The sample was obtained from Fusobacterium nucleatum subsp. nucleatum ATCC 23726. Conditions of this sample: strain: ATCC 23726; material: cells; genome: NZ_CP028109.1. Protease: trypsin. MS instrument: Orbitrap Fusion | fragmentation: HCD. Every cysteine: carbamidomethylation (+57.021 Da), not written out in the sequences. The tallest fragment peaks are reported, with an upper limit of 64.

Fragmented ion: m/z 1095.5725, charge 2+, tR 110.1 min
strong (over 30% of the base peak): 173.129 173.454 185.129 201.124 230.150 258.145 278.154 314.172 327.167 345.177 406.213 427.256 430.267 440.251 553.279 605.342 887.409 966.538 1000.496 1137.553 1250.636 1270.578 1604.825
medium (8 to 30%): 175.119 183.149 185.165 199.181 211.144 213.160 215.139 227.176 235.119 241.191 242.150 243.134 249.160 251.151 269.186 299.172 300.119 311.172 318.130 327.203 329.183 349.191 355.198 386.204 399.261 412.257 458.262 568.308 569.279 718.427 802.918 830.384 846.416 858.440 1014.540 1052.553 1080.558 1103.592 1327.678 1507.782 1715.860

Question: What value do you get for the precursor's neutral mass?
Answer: 2189.130 Da [(m/z − 1.00728) × 2].

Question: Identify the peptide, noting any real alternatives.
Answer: SLSGIQPSGILHIGNYFGAMK 98%

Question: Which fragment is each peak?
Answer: 173.129 (a2); 199.181 (IL-CO internal); 201.124 (b2); 227.176 (IL internal); 242.150 (IQ internal); 251.151 (LH internal); 258.145 (LSG internal); 278.154 (y2); 299.172 (GIQ internal); 327.167 (b4-H2O); 345.177 (b4); 349.191 (y3); 355.198 (PSGI internal); 386.204 (SGIQ internal); 406.213 (y4); 430.267 (a5); 440.251 (b5-H2O); 458.262 (b5); 553.279 (y5); 568.308 (b6-H2O); 569.279 (y10 2+); 605.342 (PSGILH internal); 802.918 (y15 2+); 830.384 (y7); 858.440 (y16-NH3 2+); 887.409 (y8); 1000.496 (y9); 1137.553 (y10); 1250.636 (y11); 1507.782 (y14); 1604.825 (y15); 1715.860 (y16-NH3)